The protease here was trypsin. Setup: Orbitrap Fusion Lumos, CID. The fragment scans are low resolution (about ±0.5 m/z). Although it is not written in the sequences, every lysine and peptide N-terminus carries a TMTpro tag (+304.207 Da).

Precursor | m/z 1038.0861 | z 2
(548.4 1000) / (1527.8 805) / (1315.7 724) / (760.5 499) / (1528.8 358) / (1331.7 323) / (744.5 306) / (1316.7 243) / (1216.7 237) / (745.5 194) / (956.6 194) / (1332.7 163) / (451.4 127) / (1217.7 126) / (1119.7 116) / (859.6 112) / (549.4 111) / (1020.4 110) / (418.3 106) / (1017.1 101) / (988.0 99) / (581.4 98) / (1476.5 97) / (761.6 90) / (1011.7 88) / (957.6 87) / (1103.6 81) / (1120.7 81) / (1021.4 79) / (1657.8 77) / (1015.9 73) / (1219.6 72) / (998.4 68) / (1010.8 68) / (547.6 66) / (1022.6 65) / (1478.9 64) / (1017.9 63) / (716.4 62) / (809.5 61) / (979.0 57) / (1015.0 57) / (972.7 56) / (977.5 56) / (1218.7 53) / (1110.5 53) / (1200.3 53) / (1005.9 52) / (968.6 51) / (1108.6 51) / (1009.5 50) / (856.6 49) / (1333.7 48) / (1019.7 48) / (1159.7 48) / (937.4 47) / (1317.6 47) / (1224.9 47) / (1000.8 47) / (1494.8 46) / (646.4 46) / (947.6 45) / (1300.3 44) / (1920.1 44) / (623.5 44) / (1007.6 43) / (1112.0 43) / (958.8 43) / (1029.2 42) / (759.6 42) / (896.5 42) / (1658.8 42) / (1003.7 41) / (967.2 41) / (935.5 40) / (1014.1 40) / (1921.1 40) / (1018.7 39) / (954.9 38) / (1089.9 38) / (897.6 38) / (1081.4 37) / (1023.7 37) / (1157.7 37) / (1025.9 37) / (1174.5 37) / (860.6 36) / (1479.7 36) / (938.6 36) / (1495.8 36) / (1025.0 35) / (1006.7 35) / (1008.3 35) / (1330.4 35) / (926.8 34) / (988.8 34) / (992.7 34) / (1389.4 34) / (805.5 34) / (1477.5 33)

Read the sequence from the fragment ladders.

The neutral mass is 2074.158 Da for the 2+ precursor at m/z 1038.0861.

The y ions, taken from the C-terminus, build up from water plus a proton (19.018):
y1 451.4: +432.4 = K(+304.21)
y2 548.4: +97.0 = P
y4 760.5: +212.1 = a gap, perhaps D + P, or L/I + V
y5 859.6: +99.1 = V
y6 972.7: +113.1 = L/I
y7 1119.7: +147.0 = F
y9 1331.7: +212.0 = a gap, perhaps D + P, or L/I + V
y10 1494.8: +163.1 = Y
y11 1657.8: +163.0 = Y
Between the last y ion and the whole peptide (MH+): 417.4 = L/I with the terminal +304.21

With a proton (1.007) as the starting point, the b ladder from the N-terminus reads:
b1 418.3: +417.3 = L/I with the terminal +304.21
b2 581.4: +163.1 = Y
b3 744.5: +163.1 = Y
b5 956.6: +212.1 = a gap, perhaps D + P, or L/I + V
b6 1103.6: +147.0 = F
b7 1216.7: +113.1 = L/I
b8 1315.7: +99.0 = V
b10 1527.8: +212.1 = a gap, perhaps D + P, or L/I + V
Subtracting water and the last b ion from MH+: 529.4 = a gap, perhaps K(+304.21) + P

Result: LYY[212.1]FLV[212.1]PK, incomplete where a mass is shown. L = Leu or Ile.

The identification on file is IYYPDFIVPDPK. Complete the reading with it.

The gap of 212.1 is PD, calculated 212.080.
The gap of 212.1 is PD, calculated 212.080.
Total: 2074.164 Da calculated, 2074.158 Da from the precursor.

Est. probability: 99%
Peak annotations: 548.4 [y2]; 1527.8 [b10]; 1315.7 [b8]; 760.5 [y4]; 1528.8 [b10 iso1]; 1331.7 [y9]; 744.5 [b3]; 1316.7 [b8 iso1]; 1216.7 [b7]; 956.6 [b5]; 1332.7 [y9 iso1]; 451.4 [y1]; 1119.7 [y7]; 859.6 [y5]; 549.4 [y2 iso1]; 418.3 [b1]; 581.4 [b2]; 761.6 [y4 iso1]; 957.6 [b5 iso1]; 1103.6 [b6]; 1120.7 [y7 iso1]; 1657.8 [y11]; 716.4 [a3]; 972.7 [y6]; 1494.8 [y10]; 646.4 [y3-NH3]; 1029.2 [p-H2O++]; 1658.8 [y11 iso1]; 860.6 [y5 iso1]; 938.6 [b5-H2O]; 1495.8 [y10 iso1]